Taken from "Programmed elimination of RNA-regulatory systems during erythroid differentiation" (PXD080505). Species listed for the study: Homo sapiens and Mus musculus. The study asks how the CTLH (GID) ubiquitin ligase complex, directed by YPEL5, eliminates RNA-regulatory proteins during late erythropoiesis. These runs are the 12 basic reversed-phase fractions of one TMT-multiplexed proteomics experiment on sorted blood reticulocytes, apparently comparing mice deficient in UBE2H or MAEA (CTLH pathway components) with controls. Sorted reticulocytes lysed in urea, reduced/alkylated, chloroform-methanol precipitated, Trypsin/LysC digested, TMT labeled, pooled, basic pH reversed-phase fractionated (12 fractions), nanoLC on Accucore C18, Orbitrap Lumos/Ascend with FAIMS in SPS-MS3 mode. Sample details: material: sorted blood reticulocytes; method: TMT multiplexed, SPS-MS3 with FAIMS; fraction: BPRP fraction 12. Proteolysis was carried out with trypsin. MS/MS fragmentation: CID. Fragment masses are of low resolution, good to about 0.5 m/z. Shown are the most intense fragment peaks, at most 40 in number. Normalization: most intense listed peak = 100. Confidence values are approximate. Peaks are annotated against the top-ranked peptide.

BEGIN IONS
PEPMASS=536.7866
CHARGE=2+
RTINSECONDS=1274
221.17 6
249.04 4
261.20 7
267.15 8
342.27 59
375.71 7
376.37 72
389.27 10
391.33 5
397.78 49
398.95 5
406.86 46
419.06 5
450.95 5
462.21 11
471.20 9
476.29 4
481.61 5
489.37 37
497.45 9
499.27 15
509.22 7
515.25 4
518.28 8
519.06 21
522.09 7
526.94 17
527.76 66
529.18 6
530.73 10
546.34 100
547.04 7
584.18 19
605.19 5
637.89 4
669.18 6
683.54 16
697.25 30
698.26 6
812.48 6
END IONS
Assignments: 546.34 (y3), 376.37 (y1), 527.76 (prec-H2O++), 342.27 (y4++), 406.86 (y5++), 489.37 (y2), 697.25 (b6), 584.18 (b5), 526.94 (b4), 683.54 (y4), 499.27 (a4), 471.20 (y2-H2O), 509.22 (b4-H2O), 261.20 (b2), 812.48 (y5), 698.26 (b6 M+1)
Peptide call: [Acetyl]-MSEHGIK[TMT6plex] (confidence 99%)
Molecular formula: C43[13C]4H78N11[15N]O14S
Calculated monoisotopic mass: 1071.5586 Da
Precursor error: +0.1 ppm
Share of listed intensity explained: 71%
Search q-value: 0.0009
Organism: Mus musculus
Observed mass: 1071.559 Da